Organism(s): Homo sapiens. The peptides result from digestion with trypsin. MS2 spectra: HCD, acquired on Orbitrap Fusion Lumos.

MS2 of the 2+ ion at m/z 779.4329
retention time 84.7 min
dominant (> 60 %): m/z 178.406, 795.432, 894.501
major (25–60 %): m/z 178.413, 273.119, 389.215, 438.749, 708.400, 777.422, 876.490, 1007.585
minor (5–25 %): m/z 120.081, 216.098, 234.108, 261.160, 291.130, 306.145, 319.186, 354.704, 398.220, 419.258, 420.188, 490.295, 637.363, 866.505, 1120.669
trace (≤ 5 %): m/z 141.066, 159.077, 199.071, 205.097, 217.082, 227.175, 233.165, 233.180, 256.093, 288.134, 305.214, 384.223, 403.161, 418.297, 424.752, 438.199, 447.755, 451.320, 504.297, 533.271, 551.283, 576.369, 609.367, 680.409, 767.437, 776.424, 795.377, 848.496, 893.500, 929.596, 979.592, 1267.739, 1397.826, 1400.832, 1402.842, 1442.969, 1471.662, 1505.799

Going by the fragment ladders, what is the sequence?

The precursor, m/z 779.4329 with charge state 2+, has neutral mass 1556.851 Da.

Series: y; read from: C-terminus; start: water plus a proton (19.018):
y2 234.108: +215.090 = a mass that would fit N + T, or Q + S
y3 291.130: +57.022 = G
y4 438.199: +147.069 = F
y5 551.283: +113.084 = L/I
From the last y ion up to MH+: 1006.58 = an unassigned stretch

b ladder (N-terminus first), start = proton (1.007):
b1 419.258: +418.251 = N with the terminal +304.21
b2 490.295: +71.037 = A
b3 637.363: +147.068 = F
b4 708.400: +71.037 = A
b5 795.432: +87.032 = S
b6 894.501: +99.069 = V
b7 1007.585: +113.084 = L/I
b8 1120.669: +113.084 = L/I
b9 1267.739: +147.070 = F
MH+ less water exceeds the last b ion by 272.11, corresponding to an unassigned stretch

What the steps support is [TMTpro]-NAFASVLLFG[215.090]; they leave the rest open. Read L as L or I.

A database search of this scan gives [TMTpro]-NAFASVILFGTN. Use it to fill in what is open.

215.090 Da is TN, whose residues add up to 215.091.
Calculated mass 1556.852 Da; observed 1556.851 Da.

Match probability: 99%
Assigned peaks:
894.501	b6
795.432	b5
777.422	b5-H2O
1007.585	b7
876.490	b6-H2O
273.119	y3-H2O
708.400	b4
120.081	imm. F
490.295	b2
637.363	b3
1120.669	b8
234.108	y2
216.098	y2-H2O
420.188	y4-H2O
866.505	a6
306.145	internal-FAS
291.130	y3
419.258	b1
261.160	internal-LF
438.199	y4
233.165	internal-LF-CO
159.077	internal-AS
217.082	y2-NH3
205.097	internal-FG
680.409	a4
1267.739	b9
305.214	intact tag
288.134	internal-FAS-H2O
979.592	a7
551.283	y5
533.271	y5-H2O
227.175	internal-IL
609.367	a3
767.437	a5
141.066	internal-AS-H2O